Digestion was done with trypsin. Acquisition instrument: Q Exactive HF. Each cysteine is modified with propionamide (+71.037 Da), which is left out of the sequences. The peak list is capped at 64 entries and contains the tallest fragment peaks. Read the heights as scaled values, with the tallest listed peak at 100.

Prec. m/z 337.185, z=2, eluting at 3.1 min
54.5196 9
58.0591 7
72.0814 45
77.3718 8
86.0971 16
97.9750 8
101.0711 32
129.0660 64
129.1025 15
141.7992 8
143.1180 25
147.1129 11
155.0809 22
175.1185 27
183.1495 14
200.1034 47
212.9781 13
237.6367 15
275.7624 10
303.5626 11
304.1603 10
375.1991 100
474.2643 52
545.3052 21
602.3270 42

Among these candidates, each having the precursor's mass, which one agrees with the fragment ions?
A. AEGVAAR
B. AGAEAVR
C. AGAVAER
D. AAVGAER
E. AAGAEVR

C
b and y ions with a match: 2 for A, 7 for B, 9 for C, 4 for D and 5 for E.

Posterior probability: 99%
Peaks accounted for:
| m/z | ion |
|---|---|
| 175.1185 | y1+ |
| 304.1603 | y2+ |
| 375.1991 | y3+ |
| 474.2643 | y4+ |
| 237.6367 | y4++ |
| 545.3052 | y5+ |
| 602.3270 | y6+ |
| 129.0660 | b2+ |
| 200.1034 | b3+ |
| 101.0711 | a2+ |
| 72.0814 | immonium V |